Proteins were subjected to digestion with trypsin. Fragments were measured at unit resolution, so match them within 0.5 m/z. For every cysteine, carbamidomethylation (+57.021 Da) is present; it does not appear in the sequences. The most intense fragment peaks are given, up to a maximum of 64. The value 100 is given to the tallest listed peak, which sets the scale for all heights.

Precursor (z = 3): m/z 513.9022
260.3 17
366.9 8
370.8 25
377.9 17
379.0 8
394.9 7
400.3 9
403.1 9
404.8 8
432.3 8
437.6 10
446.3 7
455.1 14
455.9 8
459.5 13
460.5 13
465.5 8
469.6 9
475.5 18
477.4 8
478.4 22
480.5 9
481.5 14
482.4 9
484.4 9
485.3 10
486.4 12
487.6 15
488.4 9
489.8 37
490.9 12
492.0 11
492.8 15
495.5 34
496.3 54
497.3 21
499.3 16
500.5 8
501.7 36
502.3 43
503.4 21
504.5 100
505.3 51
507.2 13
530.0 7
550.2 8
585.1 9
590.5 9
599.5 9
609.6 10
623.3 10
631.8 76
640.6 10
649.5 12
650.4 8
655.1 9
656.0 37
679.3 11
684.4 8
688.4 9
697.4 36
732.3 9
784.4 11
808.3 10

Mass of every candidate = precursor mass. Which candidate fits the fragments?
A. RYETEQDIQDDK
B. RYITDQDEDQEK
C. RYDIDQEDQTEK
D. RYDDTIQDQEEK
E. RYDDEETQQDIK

Answer: E (RYDDEETQQDIK).

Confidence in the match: 99%
Annotation: 260.3: y2 | 366.9: y6++ | 550.2: b4 | 679.3: b5 | 808.3: b6 | 404.8: b6++ | 697.4: b11++ | 446.3: b7-H2O++